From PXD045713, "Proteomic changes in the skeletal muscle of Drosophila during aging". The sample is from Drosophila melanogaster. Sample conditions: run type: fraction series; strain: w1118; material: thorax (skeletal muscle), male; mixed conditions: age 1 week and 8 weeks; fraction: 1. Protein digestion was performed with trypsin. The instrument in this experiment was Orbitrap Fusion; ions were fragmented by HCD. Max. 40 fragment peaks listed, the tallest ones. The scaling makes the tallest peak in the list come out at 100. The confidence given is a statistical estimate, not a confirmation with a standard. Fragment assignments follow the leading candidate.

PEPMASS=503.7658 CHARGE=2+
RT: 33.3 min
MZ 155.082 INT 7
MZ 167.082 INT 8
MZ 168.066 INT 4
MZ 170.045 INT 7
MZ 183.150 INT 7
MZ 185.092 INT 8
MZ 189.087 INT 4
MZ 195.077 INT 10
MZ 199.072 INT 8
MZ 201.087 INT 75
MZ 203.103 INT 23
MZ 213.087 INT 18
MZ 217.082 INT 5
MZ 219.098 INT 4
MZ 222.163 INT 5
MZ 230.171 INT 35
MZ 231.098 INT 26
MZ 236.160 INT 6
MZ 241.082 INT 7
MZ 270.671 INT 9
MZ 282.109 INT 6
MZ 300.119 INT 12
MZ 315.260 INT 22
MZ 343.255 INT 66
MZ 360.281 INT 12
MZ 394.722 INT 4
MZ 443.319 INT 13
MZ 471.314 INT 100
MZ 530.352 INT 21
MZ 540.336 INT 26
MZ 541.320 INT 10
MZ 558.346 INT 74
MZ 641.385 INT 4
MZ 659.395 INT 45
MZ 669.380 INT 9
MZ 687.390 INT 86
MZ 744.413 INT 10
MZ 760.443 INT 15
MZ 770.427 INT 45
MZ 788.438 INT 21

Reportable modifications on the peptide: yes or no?
Yes. Modification entry: a TMT 6/10/11-plex tag on the N-terminus.

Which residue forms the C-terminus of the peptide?
Residue: alanine (A).

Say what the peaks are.
219.098 -> y(2) +EA, 343.255 -> b(1) +[+229.1629]-L, 471.314 -> b(2) +Q, 558.346 -> b(3) +S, 687.390 -> b(4) +E, 788.438 -> b(5) +T, 201.087 -> y(2)-18, 540.336 -> b(3)-18, 541.320 -> b(3)-17, 669.380 -> b(4)-18, 770.427 -> b(5)-18, 315.260 -> a(1), 443.319 -> a(2), 530.352 -> a(3), 659.395 -> a(4), 760.443 -> a(5), 189.087 -> internal SE-28, 199.072 -> internal SE-18, 203.103 -> internal ET-28, 213.087 -> internal ET-18, 217.082 -> internal SE, 231.098 -> internal ET, 230.171 -> tag ion

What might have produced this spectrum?
1. [+229.1629]-LQSETEA (prob. 95%)